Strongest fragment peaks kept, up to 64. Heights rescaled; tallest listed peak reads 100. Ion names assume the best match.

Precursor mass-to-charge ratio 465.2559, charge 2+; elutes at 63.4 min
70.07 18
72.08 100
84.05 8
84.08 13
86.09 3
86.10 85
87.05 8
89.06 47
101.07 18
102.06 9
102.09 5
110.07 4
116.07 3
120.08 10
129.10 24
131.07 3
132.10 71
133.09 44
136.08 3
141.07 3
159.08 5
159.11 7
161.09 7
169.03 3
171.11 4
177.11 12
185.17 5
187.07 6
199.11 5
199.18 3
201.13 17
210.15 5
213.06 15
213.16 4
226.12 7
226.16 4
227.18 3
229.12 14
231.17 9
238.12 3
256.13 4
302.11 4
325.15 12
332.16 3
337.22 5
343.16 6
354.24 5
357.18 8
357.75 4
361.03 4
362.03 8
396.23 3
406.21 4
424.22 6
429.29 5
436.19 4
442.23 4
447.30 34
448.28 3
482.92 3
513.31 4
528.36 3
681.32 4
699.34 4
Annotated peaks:
imm(V): 72.08
imm(L/I): 86.10
y1: 132.10
imm(P): 70.07
imm(Q): 101.07
a2: 201.13
b2: 229.12
imm(E): 102.06
y2: 231.17
imm(E-H2O): 84.05
b3: 357.18
internal QP: 226.12
internal PTGS: 343.16
internal TG: 159.08
internal PT: 199.11
internal PTGSV: 442.23
internal PT-CO: 171.11
internal PTG: 256.13
y2-H2O: 213.16
b7-H2O: 681.32
b7: 699.34
internal PTG-H2O: 238.12
internal TG-H2O: 141.07
Top hit: VEQPTGSVL (almost certain, 99%)
Chemical formula: C40H68N10O15 | Monoisotopic mass: 928.4866 Da | Intensity explained: 54% | Bonds covered: 4 of 8 | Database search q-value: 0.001 | Protein's organism: Homo sapiens

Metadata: This one is from Homo sapiens. No enzymatic digestion preceded the measurement of these peptides. Mass spectrometer: Q Exactive HF. Fragmentation method: HCD.